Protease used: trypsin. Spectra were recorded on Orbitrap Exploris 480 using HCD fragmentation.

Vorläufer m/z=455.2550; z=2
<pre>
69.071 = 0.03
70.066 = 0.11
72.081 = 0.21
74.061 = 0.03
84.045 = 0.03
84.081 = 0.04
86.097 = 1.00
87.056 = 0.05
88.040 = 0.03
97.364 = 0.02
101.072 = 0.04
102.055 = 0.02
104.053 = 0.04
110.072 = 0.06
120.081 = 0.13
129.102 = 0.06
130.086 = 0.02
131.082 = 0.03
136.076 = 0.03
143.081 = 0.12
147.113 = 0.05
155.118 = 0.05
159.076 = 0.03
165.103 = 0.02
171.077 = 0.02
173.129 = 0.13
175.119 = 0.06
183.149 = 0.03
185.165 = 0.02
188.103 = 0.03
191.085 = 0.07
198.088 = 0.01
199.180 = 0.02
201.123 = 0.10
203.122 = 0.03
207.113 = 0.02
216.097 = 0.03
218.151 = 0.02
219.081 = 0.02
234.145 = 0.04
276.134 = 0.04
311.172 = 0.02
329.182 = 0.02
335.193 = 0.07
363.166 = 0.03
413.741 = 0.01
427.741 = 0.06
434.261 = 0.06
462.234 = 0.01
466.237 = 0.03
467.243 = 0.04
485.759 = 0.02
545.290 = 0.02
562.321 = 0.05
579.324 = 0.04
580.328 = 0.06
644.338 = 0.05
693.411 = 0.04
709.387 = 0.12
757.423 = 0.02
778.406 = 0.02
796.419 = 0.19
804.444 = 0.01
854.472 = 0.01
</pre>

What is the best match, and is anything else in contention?
ISFQVTSK, probability 99%

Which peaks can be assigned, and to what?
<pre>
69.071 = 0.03 [?]
70.066 = 0.11 [?]
72.081 = 0.21 [V immonium]
74.061 = 0.03 [T immonium]
84.045 = 0.03 [Q-NH3 immonium]
84.081 = 0.04 [K-NH3 immonium]
86.097 = 1.00 [L/I immonium]
87.056 = 0.05 [?]
88.040 = 0.03 [?]
97.364 = 0.02 [?]
101.072 = 0.04 [Q immonium]
102.055 = 0.02 [?]
104.053 = 0.04 [?]
110.072 = 0.06 [?]
120.081 = 0.13 [F immonium]
129.102 = 0.06 [y1-H2O]
130.086 = 0.02 [y1-NH3]
131.082 = 0.03 [?]
136.076 = 0.03 [?]
143.081 = 0.12 [?]
147.113 = 0.05 [y1]
155.118 = 0.05 [?]
159.076 = 0.03 [?]
165.103 = 0.02 [?]
171.077 = 0.02 [?]
173.129 = 0.13 [a2]
175.119 = 0.06 [?]
183.149 = 0.03 [?]
185.165 = 0.02 [?]
188.103 = 0.03 [?]
191.085 = 0.07 [?]
198.088 = 0.01 [?]
199.180 = 0.02 [?]
201.123 = 0.10 [b2]
203.122 = 0.03 [?]
207.113 = 0.02 [?]
216.097 = 0.03 [?]
218.151 = 0.02 [?]
219.081 = 0.02 [?]
234.145 = 0.04 [y2]
276.134 = 0.04 [int. FQ]
311.172 = 0.02 [int. QVT-H2O]
329.182 = 0.02 [int. QVT]
335.193 = 0.07 [y3]
363.166 = 0.03 [int. SFQ]
413.741 = 0.01 [?]
427.741 = 0.06 [?]
434.261 = 0.06 [y4]
462.234 = 0.01 [int. SFQV]
466.237 = 0.03 [?]
467.243 = 0.04 [?]
485.759 = 0.02 [?]
545.290 = 0.02 [y5-NH3]
562.321 = 0.05 [y5]
579.324 = 0.04 [?]
580.328 = 0.06 [?]
644.338 = 0.05 [?]
693.411 = 0.04 [?]
709.387 = 0.12 [y6]
757.423 = 0.02 [?]
778.406 = 0.02 [y7-H2O]
796.419 = 0.19 [y7]
804.444 = 0.01 [?]
854.472 = 0.01 [?]
</pre>